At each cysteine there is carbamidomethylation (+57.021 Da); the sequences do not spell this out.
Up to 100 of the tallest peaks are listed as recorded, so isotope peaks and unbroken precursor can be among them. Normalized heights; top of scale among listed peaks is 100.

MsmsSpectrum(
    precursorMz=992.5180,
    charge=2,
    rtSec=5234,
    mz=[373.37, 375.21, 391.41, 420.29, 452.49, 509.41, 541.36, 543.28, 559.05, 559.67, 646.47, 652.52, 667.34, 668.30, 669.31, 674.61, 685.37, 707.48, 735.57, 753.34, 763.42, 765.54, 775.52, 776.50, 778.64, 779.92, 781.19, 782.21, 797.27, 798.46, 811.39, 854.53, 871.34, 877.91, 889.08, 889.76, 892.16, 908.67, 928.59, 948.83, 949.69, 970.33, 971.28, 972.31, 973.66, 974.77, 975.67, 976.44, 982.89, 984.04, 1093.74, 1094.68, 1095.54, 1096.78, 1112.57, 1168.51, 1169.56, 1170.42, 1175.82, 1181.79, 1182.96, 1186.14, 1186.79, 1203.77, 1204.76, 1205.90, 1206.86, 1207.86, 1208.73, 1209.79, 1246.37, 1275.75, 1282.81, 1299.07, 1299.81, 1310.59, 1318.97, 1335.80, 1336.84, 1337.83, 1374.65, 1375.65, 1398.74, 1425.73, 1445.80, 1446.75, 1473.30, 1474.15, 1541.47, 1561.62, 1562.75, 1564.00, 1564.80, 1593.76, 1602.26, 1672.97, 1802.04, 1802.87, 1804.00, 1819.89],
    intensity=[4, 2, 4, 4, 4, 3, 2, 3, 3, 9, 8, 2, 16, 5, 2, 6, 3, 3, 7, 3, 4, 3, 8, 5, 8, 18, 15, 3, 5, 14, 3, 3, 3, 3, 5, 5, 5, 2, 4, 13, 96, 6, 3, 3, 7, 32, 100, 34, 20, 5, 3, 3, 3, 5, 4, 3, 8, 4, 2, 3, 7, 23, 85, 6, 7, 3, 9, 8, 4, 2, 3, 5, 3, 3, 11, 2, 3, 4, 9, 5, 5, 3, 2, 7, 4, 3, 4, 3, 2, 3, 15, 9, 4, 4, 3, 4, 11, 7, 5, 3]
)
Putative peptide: EFFNFLPLSSQDPAPIR(+6)
ID confidence: 99%
Precursor mass error: +0.9 ppm; Matched intensity: 22%; Bonds covered: 7 of 16; Source protein: Propionyl-CoA carboxylase beta chain, mitochondrial (Pccb, Q99MN9); Observed mass: 1983.021 Da
Peak annotations:
m/z 391.41: y3
m/z 559.67: y5
m/z 674.61: y6
m/z 1186.79: y11
m/z 1299.81: y12
m/z 781.19: y14^2
m/z 685.37: b5
m/z 798.46: b6
m/z 1095.54: b9
m/z 1310.59: b11
m/z 1425.73: b12
m/z 1593.76: b14
m/z 373.37: y3-H2O
m/z 541.36: y5-H2O
m/z 667.34: b5-H2O
m/z 1672.97: b15-H2O

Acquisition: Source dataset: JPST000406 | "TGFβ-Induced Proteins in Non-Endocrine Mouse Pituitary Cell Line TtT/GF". The sample comes from Mus musculus. Conditions of this sample: strain: TtT/GF; material: cultured cells; silac mix: vehicle (light) and TGFβ (heavy); fraction: fraction 2. Proteins were proteolysed with trypsin. The instrument used was LTQ Orbitrap. Fragments were measured at unit resolution, so match them within 0.5 m/z.